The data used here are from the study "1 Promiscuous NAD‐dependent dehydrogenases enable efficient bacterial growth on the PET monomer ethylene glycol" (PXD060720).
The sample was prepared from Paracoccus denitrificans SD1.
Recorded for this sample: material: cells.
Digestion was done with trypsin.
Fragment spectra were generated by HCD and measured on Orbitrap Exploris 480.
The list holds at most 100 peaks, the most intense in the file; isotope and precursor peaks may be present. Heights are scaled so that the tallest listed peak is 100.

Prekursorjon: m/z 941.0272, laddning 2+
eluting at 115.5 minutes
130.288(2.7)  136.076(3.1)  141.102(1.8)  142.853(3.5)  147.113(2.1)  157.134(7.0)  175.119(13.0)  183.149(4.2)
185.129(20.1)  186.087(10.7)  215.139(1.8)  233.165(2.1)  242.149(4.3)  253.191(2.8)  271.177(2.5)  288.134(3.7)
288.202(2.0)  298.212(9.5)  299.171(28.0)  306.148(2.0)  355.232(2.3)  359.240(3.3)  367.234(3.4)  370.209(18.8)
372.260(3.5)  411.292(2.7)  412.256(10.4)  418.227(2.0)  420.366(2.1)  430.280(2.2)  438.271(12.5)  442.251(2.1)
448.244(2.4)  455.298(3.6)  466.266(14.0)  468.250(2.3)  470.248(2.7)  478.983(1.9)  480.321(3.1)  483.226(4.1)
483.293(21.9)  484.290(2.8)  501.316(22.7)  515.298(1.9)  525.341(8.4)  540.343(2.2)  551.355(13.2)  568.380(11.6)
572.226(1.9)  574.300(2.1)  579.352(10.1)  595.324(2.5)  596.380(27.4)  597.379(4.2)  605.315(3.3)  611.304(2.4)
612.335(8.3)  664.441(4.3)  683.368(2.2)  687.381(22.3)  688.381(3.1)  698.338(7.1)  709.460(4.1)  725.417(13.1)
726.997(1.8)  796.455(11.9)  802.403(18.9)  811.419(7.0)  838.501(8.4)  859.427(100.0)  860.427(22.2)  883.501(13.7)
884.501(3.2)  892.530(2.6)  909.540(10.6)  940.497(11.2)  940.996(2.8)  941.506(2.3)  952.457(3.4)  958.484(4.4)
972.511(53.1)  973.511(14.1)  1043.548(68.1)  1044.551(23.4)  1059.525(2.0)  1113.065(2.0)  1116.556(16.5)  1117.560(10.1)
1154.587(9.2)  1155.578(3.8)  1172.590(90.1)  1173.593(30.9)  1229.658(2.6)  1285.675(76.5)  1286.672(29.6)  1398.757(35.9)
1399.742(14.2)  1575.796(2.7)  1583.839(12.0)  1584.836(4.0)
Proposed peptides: {"IALGQLLEAIGDADAAALR": "firm"}
Mods: none | Chemical formula: C82H141N23O27 | Protein match: Acetolactate synthase, large subunit (Pden_1092, A1B106) | Residues: 333-351 | Neutral mass: 1880.040 Da
Annotated peaks: 157.134 = a2, 175.119 = y1, 185.129 = b2, 186.087 = int GQ, 242.149 = int QL, 271.177 = y2-NH3, 288.202 = y2, 298.212 = b3, 299.171 = int LGQ, 355.232 = b4, 359.240 = y3, 370.209 = int ALGQ, 412.256 = int LGQL, 430.280 = y4, 455.298 = a5, 466.266 = b5-NH3, 483.293 = b5, 484.290 = y5-NH3, 501.316 = y5, 568.380 = a6, 579.352 = b6-NH3, 596.380 = b6, 597.379 = b6 iso1, 687.381 = y7, 688.381 = y7 iso1, 709.460 = b7, 802.403 = y8, 838.501 = b8, 859.427 = y9, 860.427 = y9 iso1, 909.540 = b9, 972.511 = y10, 973.511 = y10 iso1, 1043.548 = y11, 1044.551 = y11 iso1, 1154.587 = y12-H2O, 1172.590 = y12, 1173.593 = y12 iso1, 1285.675 = y13, 1286.672 = y13 iso1, 1398.757 = y14, 1583.839 = y16, 1584.836 = y16 iso1